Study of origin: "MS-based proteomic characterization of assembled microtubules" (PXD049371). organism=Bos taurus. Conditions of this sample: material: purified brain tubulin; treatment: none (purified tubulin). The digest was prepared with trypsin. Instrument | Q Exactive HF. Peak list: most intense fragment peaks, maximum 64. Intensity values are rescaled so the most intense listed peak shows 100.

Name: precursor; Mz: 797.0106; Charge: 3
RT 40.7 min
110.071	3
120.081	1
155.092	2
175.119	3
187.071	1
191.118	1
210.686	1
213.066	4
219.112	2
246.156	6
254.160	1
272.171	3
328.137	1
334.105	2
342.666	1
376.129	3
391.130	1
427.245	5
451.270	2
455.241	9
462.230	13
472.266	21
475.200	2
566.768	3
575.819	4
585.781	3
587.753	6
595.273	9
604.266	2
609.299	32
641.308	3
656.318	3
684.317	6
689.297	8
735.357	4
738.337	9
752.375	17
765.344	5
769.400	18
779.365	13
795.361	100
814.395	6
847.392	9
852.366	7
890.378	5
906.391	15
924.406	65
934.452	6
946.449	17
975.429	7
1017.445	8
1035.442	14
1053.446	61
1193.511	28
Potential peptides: no peptide assigned
Neutral mass: 2388.010 Da